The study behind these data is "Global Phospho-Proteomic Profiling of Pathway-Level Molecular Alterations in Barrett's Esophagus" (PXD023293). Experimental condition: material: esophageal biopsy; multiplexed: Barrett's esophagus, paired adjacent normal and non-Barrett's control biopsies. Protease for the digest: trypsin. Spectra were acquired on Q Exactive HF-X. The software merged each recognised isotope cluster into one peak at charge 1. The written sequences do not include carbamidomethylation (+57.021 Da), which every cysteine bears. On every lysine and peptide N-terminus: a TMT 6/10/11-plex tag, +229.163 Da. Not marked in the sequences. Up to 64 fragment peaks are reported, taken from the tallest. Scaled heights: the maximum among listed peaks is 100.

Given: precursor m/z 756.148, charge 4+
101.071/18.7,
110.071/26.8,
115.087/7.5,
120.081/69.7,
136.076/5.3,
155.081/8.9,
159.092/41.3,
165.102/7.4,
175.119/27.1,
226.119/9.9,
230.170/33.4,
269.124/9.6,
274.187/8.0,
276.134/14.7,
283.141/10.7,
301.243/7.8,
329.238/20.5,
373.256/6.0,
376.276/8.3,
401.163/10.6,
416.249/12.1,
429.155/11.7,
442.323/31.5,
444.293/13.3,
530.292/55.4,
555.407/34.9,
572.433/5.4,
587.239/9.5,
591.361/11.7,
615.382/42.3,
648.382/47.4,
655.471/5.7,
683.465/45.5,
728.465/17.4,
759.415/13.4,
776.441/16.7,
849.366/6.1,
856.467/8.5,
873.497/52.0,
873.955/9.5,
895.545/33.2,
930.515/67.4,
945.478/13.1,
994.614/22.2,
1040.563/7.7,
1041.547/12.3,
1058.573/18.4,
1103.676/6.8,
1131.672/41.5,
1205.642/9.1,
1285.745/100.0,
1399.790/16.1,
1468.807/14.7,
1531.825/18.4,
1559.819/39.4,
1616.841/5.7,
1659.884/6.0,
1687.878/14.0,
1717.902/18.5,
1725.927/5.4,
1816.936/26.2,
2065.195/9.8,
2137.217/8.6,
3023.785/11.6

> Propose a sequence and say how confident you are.
1. VILQPDVHPGNCWAFQGPQGFAVVR [99%]

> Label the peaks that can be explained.
imm(Q) at 101.071, imm(H) at 110.071, imm(F) at 120.081, int PG at 155.081, imm(W) at 159.092, y1 at 175.119, int QP at 226.119, intact tag at 230.170, int PGN at 269.124, y2 at 274.187, int FQ at 276.134, int QGP at 283.141, a1 at 301.243, b1 at 329.238, y3 at 373.256, int PGNC at 429.155, b2 at 442.323, y4 at 444.293, b3 at 555.407, y5 at 591.361, y6 at 648.382, a4 at 655.471, b4 at 683.465, y7-NH3 at 759.415, y7 at 776.441, y8-NH3 at 856.467, y8 at 873.497, b6 at 895.545, y9 at 930.515, b7 at 994.614, y10-NH3 at 1041.547, y10 at 1058.573, a8 at 1103.676, b8 at 1131.672, y11 at 1205.642, b10 at 1285.745, b11 at 1399.790, a12 at 1531.825, b12 at 1559.819, b14 at 1816.936

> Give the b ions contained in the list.
b1, b2, b3, b4, b6, b7, b8, b10, b11, b12 and b14.

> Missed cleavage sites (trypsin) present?
Zero missed sites.

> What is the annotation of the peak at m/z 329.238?
m/z 329.238 is assigned as b1, that is, the first residue (V), charge 1+.